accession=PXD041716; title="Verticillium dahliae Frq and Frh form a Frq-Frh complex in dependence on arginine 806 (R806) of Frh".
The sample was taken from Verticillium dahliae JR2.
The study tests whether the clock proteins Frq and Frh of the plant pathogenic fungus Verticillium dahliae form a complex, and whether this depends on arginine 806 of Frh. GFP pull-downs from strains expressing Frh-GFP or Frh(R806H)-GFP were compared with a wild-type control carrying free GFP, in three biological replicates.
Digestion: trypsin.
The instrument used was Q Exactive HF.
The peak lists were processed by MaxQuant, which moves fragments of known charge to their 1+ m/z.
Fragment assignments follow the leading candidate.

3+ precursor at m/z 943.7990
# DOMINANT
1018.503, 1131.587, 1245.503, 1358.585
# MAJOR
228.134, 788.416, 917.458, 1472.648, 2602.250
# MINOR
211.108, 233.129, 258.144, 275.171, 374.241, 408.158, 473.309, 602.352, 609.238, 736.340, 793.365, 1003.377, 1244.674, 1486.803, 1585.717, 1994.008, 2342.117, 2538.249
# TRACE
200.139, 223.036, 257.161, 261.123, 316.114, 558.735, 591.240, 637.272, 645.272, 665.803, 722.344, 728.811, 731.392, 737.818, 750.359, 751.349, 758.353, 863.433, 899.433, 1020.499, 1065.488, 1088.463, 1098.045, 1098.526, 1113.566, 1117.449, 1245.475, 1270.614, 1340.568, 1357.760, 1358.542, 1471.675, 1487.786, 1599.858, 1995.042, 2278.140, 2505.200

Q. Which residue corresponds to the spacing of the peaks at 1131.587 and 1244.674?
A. The spacing of 113.087 matches leucine or isoleucine (L/I), whose residue mass is 113.084.

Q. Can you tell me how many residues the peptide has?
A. Residue count: 24.

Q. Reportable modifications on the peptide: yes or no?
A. Yes, it bears oxidation on M5 and carbamidomethylation on C9.

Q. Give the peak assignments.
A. 275.171 [y2], 374.241 [y3], 473.309 [y4], 602.352 [y5], 731.392 [y6], 788.416 [y7], 917.458 [y8], 1018.503 [y9], 1131.587 [y10], 1244.674 [y11], 1357.760 [y12], 1486.803 [y13], 1994.008 [y17], 1098.045 [y19^2], 2342.117 [y20], 2505.200 [y21], 2602.250 [y22], 228.134 [b2], 1472.648 [b12], 1585.717 [b13], 793.365 [b13^2], 257.161 [y2-H2O], 258.144 [y2-NH3], 1113.566 [y10-H2O], 2278.140 [y20-CH4SO], 2538.249 [y22-CH4SO], 211.108 [b2-NH3], 200.139 [a2], 233.129 [int PY-CO], 261.123 [int PY], 316.114 [int EGE], 408.158 [int PYM(+15.99)], 609.238 [int PYM(+15.99)SN], 637.272 [int PC(+57.02)HIE], 750.359 [int PC(+57.02)HIEL]

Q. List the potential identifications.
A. INPYM(+15.99)SNPC(+57.02)HIELILTEGEEVVQK
Conf.: 99%
Could also be: none found

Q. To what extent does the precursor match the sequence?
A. Error in ppm: +1.0 (calculated m/z 943.7981).